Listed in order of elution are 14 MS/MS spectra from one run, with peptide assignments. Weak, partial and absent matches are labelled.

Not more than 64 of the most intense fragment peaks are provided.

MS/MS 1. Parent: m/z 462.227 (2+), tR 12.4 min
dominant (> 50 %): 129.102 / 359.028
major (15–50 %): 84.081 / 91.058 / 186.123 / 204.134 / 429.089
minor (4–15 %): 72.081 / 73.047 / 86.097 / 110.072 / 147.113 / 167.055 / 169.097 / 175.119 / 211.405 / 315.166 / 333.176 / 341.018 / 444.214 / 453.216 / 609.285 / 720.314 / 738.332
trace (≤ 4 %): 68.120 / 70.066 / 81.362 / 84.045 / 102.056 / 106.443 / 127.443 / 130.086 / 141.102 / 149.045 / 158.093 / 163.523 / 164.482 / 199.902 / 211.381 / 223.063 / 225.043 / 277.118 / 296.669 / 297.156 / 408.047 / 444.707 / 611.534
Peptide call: no confident match

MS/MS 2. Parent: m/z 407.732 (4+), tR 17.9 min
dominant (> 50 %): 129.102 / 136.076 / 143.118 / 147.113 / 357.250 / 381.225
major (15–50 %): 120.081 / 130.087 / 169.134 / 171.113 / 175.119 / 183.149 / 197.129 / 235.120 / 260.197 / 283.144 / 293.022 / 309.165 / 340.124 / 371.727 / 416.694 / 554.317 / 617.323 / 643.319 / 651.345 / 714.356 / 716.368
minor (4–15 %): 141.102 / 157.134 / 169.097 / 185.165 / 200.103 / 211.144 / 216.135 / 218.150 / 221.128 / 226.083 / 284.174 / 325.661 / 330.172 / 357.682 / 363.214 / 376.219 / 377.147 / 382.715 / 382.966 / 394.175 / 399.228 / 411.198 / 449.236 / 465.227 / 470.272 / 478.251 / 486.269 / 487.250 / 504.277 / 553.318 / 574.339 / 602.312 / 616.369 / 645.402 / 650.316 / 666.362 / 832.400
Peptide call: VPVKLEESKPASQSK selected as M+1
Confidence: 99%
Explained peaks: 129.102 = y1-H2O, 147.113 = y1, 130.087 = y1-NH3, 617.323 = y6, 169.134 = a2, 554.317 = b10(2+), 309.165 = y6(2+), 197.129 = b2, 666.362 = y12(2+), 382.966 = y14(4+) M+1, 449.236 = y4, 382.715 = y14(4+), 216.135 = y2-H2O, 602.312 = y11(2+)

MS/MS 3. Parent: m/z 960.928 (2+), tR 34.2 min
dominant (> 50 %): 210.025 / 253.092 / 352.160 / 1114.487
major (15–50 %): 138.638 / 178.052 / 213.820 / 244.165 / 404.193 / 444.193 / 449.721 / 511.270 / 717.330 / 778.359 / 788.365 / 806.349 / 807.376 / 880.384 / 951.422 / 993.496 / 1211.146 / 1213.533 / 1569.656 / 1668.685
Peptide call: HDVMSHVYAYGQQC[Carbamidomethyl]PK selected as M+1
Confidence: 99%
Explained peaks: 352.160 = b3, 253.092 = b2, 1114.487 = y9, 806.349 = b7, 244.165 = y2, 951.422 = y8, 880.384 = y7, 717.330 = y6, 788.365 = b7-H2O, 1213.533 = y10, 404.193 = y3, 778.359 = a7

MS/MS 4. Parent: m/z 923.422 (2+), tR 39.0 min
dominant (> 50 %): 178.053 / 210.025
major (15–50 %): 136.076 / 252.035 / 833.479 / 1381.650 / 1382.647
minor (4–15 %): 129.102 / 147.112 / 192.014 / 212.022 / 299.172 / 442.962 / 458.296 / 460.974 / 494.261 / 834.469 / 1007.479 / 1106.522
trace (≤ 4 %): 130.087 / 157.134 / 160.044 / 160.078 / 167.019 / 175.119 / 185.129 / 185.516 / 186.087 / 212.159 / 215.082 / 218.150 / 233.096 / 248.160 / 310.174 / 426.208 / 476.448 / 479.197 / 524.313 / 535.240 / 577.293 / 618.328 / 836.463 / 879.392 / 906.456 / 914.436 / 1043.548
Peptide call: MTYSQQVQNM[Oxidation]C[Carbamidomethyl]PITK selected as M+1
Confidence: 90%
Explained peaks: 136.076 = Y immonium, 458.296 = y4, 129.102 = y1-H2O, 1106.522 = y9, 147.112 = y1, 248.160 = y2, 879.392 = y7, 215.082 = b2-H2O, 233.096 = b2, 618.328 = y5, 130.087 = y1-NH3

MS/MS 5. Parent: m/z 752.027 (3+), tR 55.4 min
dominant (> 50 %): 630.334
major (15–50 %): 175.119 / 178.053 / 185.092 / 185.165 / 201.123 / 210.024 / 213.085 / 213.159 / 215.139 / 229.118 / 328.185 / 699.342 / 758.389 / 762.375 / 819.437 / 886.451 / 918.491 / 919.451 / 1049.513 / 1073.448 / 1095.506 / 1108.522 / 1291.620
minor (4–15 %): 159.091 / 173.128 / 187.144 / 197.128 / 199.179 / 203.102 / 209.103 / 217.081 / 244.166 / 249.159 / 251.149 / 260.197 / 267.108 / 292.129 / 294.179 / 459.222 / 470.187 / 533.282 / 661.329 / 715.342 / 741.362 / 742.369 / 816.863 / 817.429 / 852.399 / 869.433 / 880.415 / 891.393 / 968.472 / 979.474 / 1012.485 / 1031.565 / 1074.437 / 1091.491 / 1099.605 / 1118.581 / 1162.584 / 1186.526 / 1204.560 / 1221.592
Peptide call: ETSSTFTAHEIYQQPATWR selected as M+1
Confidence: 99%
Explained peaks: 630.334 = y5, 1049.513 = y8, 175.119 = y1, 213.085 = b2-H2O, 886.451 = y7, 758.389 = y6, 1073.448 = b10-H2O, 742.369 = y6-NH3 M+1, 1162.584 = y9, 1186.526 = b11-H2O, 533.282 = y4, 741.362 = y6-NH3, 159.091 = W immonium, 203.102 = a2, 869.433 = y7-NH3, 1204.560 = b11, 968.472 = y16(2+)

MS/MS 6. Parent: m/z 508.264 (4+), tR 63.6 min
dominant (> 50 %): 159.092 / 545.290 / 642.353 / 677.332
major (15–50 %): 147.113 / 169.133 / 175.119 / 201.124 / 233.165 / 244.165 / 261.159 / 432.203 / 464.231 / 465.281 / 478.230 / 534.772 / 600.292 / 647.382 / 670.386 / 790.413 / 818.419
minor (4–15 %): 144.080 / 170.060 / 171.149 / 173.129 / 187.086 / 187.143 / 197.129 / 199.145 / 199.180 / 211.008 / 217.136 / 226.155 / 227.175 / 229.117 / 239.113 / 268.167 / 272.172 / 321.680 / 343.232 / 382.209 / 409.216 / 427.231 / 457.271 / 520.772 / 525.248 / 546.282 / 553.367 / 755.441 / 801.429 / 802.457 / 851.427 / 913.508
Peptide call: MTRPAFGGHLMATIIC[Carbamidomethyl]PR selected as M+1
Confidence: 90%
Explained peaks: 677.332 = b13-H2O(2+), 545.290 = y4, 175.119 = y1, 432.203 = y3, 534.772 = b10(2+), 478.230 = b9(2+), 790.413 = b15-H2O(2+), 600.292 = b11(2+), 272.172 = y2

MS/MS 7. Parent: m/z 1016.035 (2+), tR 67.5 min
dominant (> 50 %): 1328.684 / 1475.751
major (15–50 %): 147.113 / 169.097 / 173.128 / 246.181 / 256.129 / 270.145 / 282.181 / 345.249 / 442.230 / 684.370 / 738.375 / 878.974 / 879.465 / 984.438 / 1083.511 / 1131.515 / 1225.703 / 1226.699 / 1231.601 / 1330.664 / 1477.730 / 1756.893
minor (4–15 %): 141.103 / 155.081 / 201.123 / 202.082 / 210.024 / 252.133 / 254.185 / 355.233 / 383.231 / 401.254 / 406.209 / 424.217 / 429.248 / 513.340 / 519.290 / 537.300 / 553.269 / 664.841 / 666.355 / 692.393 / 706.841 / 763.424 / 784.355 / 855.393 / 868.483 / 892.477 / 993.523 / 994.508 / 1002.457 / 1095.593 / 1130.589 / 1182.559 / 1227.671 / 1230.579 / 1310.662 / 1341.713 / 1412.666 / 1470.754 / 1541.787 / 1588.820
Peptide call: ATTPAIFPTHTEAFAEVVK selected as M+1
Confidence: 99%
Explained peaks: 1328.684 = y12, 1475.751 = y13, 282.181 = internal PAI, 169.097 = internal PA, 684.370 = b7-H2O, 878.974 = y16(2+), 147.113 = y1, 256.129 = b3-H2O, 738.375 = y13(2+), 270.145 = internal TPA, 246.181 = y2, 442.230 = b5, 1756.893 = y16, 345.249 = y3, 429.248 = internal PAIF, 537.300 = b6-H2O, 763.424 = y7, 993.523 = y9, 424.217 = b5-H2O, 1130.589 = y10, 664.841 = y12(2+), 1588.820 = y14, 252.133 = internal TPA-H2O, 892.477 = y8, 141.103 = internal PA-CO, 1310.662 = y12-H2O, 383.231 = internal TPAI, 692.393 = y6, 155.081 = b2-H2O

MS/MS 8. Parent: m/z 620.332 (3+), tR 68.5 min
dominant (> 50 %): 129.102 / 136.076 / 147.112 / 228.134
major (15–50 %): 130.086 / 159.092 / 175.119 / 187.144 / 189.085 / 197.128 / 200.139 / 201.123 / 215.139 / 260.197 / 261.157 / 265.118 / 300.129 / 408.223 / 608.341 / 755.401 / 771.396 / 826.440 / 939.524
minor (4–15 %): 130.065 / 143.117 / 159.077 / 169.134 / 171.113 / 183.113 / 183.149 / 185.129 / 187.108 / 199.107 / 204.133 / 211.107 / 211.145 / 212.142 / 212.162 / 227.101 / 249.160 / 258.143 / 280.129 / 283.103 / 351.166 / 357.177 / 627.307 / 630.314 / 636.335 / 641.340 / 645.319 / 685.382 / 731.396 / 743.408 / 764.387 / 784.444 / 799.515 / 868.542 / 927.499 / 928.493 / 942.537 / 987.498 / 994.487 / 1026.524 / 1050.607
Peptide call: KAEGTGTLTAGVSYIFGGK selected as M+2
Confidence: 98%
Explained peaks: 136.076 = Y immonium, 228.134 = internal AGV, 129.102 = y1-H2O, 147.112 = y1, 408.223 = y4, 771.396 = y7, 130.086 = y1-NH3, 261.157 = y3, 200.139 = b2, 987.498 = b11, 645.319 = b7, 204.133 = y2, 187.108 = y2-NH3, 183.113 = b2-NH3, 627.307 = b7-H2O, 927.499 = y9

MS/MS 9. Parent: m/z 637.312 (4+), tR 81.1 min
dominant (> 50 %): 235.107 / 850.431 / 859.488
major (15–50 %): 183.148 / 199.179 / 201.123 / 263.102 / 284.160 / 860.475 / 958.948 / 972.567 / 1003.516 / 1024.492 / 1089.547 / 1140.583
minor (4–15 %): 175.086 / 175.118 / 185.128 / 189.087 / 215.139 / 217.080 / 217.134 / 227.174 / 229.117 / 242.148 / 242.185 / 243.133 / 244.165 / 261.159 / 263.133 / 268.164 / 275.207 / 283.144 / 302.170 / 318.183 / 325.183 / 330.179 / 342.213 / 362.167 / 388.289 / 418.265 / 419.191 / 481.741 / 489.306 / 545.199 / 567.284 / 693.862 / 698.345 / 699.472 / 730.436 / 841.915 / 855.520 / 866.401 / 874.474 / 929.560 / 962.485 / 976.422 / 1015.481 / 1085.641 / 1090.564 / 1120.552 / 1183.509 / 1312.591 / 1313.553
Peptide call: DFVGPLGC[Carbamidomethyl]PSEFVHEDIEELKK selected as M+1
Confidence: 99%
Explained peaks: 235.107 = a2, 850.431 = y14(2+), 263.102 = b2, 1140.583 = y9, 1003.516 = y8, 958.948 = y16(2+), 567.284 = y14(3+), 693.862 = y11(2+), 275.207 = y2, 268.164 = internal GPL, 841.915 = y14-NH3(2+), 419.191 = b4, 388.289 = y3, 874.474 = y7, 325.183 = internal GPLG, 1015.481 = y17(2+), 362.167 = b3

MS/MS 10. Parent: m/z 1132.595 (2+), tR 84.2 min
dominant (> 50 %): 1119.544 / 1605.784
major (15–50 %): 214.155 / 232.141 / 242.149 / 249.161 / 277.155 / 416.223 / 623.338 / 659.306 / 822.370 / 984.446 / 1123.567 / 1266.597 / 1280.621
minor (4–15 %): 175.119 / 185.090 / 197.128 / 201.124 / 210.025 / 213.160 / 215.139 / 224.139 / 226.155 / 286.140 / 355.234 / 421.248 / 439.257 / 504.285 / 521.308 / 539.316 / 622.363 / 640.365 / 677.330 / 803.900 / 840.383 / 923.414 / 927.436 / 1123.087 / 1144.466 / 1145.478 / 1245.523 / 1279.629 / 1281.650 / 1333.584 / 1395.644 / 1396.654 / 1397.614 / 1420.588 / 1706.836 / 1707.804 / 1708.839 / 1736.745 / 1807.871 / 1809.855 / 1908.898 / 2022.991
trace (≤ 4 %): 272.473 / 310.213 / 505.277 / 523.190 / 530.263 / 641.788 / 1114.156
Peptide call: QILTTTPIEFPVTYPSQDGR selected as M+1
Confidence: 99%
Explained peaks: 1605.784 = y14, 1119.544 = y10, 659.306 = y6, 1266.597 = y11, 242.149 = b2, 1123.567 = prec-NH3(2+), 214.155 = a2, 822.370 = y7, 232.141 = y2, 175.119 = y1, 215.139 = internal LT, 439.257 = b4-NH3, 1706.836 = y15, 1908.898 = y17, 355.234 = b3, 1807.871 = y16, 197.128 = internal PV, 923.414 = y8, 1396.654 = y12 M+1, 539.316 = b5-H2O, 224.139 = b2-H2O, 1395.644 = y12, 1123.087 = prec-H2O(2+), 640.365 = b6-H2O, 201.124 = internal VT, 185.090 = internal PS

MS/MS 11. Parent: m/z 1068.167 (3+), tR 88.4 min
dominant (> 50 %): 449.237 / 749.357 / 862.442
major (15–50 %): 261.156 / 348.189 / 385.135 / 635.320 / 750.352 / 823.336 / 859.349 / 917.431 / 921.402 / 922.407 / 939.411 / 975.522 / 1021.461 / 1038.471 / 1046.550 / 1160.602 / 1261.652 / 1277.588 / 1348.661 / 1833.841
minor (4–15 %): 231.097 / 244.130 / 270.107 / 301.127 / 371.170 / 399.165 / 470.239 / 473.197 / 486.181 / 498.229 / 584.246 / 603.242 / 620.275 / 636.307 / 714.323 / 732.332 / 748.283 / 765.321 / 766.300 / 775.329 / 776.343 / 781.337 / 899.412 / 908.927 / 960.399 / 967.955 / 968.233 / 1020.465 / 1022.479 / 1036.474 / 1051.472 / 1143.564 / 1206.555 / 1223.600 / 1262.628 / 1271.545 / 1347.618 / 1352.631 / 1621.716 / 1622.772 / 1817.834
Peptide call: FAADNTYGVVTETPDGN[Deamidated]TSTNAILNWTSNK
Confidence: 90%
Explained peaks: 862.442 = y7, 749.357 = y6, 449.237 = y4, 975.522 = y8, 1348.661 = y12, 635.320 = y5, 917.431 = y17(2+), 348.189 = y3, 1261.652 = y11, 922.407 = b9-NH3, 1833.841 = y17, 385.135 = internal PDGN[Deamidated], 1160.602 = y10, 1038.471 = b10, 939.411 = b9, 1021.461 = b10-NH3, 1046.550 = y9, 261.156 = y2, 921.402 = b9-H2O, 823.336 = b8-NH3, 486.181 = internal PDGN[Deamidated]T, 765.321 = b7-H2O, 732.332 = y6-NH3, 231.097 = internal TE, 1621.716 = b16-NH3, 620.275 = b6, 766.300 = b7-NH3, 967.955 = y18(2+), 908.927 = y17-NH3(2+), 270.107 = internal PDG, 1143.564 = y10-NH3, 1020.465 = b10-H2O, 603.242 = b6-NH3, 244.130 = y2-NH3, 301.127 = internal NW

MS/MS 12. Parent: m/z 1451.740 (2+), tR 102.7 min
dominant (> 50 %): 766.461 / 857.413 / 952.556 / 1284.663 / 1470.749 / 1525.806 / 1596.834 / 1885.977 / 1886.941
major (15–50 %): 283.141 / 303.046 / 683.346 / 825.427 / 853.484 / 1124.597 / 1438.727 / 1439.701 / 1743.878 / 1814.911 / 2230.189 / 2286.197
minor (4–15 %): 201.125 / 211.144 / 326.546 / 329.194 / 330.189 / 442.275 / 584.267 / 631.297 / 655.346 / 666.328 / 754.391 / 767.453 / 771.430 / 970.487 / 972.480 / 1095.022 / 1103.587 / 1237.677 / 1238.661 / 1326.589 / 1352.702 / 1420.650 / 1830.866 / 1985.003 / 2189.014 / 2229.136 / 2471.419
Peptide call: GYLPGQGPFVAAFASSNLGDVSPNILGPR selected as M+1
Confidence: 90%
Also possible: GYLPGQ[Deamidated]GPFVAAFASSNLGDVSPNILGPR - 5%
Either deamidation, or the instrument picked a heavier isotope.
Explained peaks for the leading candidate: 1885.977 = y19, 1284.663 = y26(2+), 1596.834 = y16, 1525.806 = y15, 952.556 = y9, 766.461 = y7, 1743.878 = y17, 853.484 = y8, 1814.911 = y18, 1124.597 = y11, 283.141 = internal PGQ, 2286.197 = y23, 442.275 = y4, 754.391 = y15-H2O(2+), 2229.136 = y22, 329.194 = y3, 1237.677 = y12, 211.144 = internal LP

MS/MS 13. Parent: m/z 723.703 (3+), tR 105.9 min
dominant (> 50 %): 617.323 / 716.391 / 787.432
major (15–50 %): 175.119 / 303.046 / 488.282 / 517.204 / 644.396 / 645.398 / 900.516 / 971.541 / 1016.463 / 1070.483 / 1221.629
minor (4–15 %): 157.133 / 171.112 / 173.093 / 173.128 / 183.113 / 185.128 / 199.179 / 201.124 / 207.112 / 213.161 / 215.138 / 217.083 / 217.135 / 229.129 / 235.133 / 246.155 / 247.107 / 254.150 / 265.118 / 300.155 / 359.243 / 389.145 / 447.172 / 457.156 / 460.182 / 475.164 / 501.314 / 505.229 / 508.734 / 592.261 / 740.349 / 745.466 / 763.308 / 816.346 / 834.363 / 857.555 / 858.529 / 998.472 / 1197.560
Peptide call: EYGGAGLDALSYAIAVEELAR selected as M+1
Confidence: 99%
Explained peaks: 787.432 = y7, 716.391 = y6, 617.323 = y5, 900.516 = y8, 175.119 = y1, 488.282 = y4, 971.541 = y9, 517.204 = b6-H2O, 1016.463 = b11-H2O, 1221.629 = y11, 246.155 = y2, 389.145 = b4-H2O, 265.118 = a2, 185.128 = internal AL, 816.346 = b9-H2O, 183.113 = internal LS-H2O, 460.182 = b5-H2O, 359.243 = y3, 157.133 = internal AL-CO, 834.363 = b9, 171.112 = internal GL, 229.129 = y2-NH3, 1197.560 = b12, 201.124 = internal LS, 173.128 = internal LS-CO, 300.155 = internal LDA

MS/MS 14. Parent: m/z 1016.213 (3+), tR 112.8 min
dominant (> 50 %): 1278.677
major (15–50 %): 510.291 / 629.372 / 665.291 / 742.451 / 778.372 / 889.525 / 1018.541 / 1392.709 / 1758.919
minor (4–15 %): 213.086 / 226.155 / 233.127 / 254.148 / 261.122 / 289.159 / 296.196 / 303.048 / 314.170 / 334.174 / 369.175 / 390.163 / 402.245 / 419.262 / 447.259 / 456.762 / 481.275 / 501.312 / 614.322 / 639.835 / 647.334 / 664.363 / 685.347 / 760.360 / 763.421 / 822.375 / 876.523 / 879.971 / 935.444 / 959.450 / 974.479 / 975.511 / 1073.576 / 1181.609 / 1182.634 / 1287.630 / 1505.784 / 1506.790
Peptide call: IGYIEAMPVVVDPGVLNPYEFIGAVINR selected as M+1
Confidence: 99%
Explained peaks: 1278.677 = y11, 629.372 = y6, 889.525 = y8, 1018.541 = y9, 1392.709 = y12, 778.372 = b7, 742.451 = y7, 1758.919 = y16, 510.291 = internal PVVVD, 481.275 = internal PGVLN, 501.312 = y4, 334.174 = b3, 296.196 = internal PVV, 1181.609 = y10, 1506.790 = y13 M+1, 1505.784 = y13, 402.245 = y3, 314.170 = internal IEA, 1073.576 = b10, 254.148 = internal PGV, 233.127 = internal PY-CO, 390.163 = internal PYE, 647.334 = b6, 1287.630 = b12, 879.971 = y16(2+), 760.360 = b7-H2O, 213.086 = internal DP, 447.259 = b4, 974.479 = b9, 639.835 = y11(2+), 419.262 = a4, 369.175 = internal VDPG, 289.159 = y2, 261.122 = internal PY

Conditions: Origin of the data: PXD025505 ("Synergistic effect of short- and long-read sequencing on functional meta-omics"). Recorded for this sample: organism: human gut metagenome; material: feces; clinical group: healthy; extract: protein fraction from sequential DNA/RNA/protein extraction, in-gel tryptic digest. The digest was prepared with trypsin. The experiment used Q Exactive HF as its mass spectrometer.